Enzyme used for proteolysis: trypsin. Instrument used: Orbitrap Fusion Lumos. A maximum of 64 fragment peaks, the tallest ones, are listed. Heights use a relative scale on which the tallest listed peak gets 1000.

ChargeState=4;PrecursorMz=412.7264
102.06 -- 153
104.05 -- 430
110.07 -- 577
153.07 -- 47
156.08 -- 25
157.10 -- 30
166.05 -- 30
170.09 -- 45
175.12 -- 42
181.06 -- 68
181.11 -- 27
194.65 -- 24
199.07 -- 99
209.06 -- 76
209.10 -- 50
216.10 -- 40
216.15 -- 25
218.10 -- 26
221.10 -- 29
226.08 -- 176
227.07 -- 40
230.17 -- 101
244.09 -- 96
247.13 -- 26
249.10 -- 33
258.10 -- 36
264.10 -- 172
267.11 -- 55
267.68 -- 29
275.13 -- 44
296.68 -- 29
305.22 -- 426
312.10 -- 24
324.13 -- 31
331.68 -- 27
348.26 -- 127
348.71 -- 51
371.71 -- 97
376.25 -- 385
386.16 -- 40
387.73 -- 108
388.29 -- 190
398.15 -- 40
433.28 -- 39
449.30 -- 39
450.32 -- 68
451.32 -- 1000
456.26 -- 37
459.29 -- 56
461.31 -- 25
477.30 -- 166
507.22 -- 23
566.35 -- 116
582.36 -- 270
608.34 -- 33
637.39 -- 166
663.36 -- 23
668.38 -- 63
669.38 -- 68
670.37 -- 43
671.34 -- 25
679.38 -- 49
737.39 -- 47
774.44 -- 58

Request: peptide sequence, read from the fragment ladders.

The precursor appears at m/z 412.7264 with charge 4+; its neutral mass is 1646.876 Da.

y ions read from the C-terminal end; the starting point is water plus a proton (19.018):
y1 451.32: +432.30 = K(+304.21)
y2 566.35: +115.03 = D
y3 637.39: +71.04 = A
y4 774.44: +137.05 = H
Final y -> MH+: 873.44 = unidentified residues

Beginning at a proton (1.007), read the b ions from the N-terminus:
b1 376.25: +375.24 = A with the terminal +304.21
b2 477.30: +101.05 = T
b3 608.34: +131.04 = M
b4 737.39: +129.05 = E

Joining the ladders at b 737.39 and y 774.44: 137.06 = H

The peptide that matches is (tmtpro)-ATMEHHADK(tmtpro), with a calculated mass of 1646.870 Da.

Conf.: confident
Peak annotations:
451.32: y1
110.07: Imm-H
104.05: Imm-M
305.22: intact tag
376.25: b1
477.30: b2
637.39: y3
102.06: Imm-E
348.26: a1
566.35: y2
387.73: y4++
774.44: y4
459.29: b2-H2O
267.11: int. EH
209.10: int. HA
737.39: b4
275.13: int. HH
398.15: int. MEH
449.30: a2
456.26: y5++
249.10: int. EH-H2O
608.34: b3
324.13: int. HAD
181.11: int. HA-CO
247.13: int. HH-CO